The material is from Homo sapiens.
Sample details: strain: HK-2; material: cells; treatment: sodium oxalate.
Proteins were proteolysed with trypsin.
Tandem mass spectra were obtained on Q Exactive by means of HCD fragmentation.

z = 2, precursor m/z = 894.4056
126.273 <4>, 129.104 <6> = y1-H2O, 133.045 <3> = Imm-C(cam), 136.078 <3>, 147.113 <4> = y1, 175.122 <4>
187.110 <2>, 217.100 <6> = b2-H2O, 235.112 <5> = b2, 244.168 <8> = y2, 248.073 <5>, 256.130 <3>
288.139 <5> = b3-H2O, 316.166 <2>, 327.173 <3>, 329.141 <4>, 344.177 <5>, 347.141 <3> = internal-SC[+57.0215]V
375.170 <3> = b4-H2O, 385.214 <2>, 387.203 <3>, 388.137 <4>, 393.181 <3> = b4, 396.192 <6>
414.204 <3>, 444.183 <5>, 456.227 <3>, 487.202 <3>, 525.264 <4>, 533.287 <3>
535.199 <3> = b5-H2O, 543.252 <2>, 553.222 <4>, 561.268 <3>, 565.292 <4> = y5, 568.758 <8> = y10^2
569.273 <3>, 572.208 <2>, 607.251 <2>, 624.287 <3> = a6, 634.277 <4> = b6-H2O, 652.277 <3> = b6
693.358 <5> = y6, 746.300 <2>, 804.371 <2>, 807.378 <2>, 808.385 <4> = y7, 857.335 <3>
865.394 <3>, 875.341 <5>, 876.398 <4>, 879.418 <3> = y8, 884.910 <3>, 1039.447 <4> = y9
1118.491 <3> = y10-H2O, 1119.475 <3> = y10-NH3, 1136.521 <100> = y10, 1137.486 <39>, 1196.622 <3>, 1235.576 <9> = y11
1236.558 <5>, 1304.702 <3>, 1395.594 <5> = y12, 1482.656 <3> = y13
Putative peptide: FSASC[+57.0215]VPC[+57.0215]ADQSSFPK
Estimated probability: 0.99
Modifications: carbamidomethylation on C5 and carbamidomethylation on C8; Calculated monoisotopic mass: 1786.7655 Da; Error: +17.4 ppm; Taxon: Bos taurus; Specificity: one end was not made by the enzyme; Order not shown by the fragments: F1-S2, S12-F14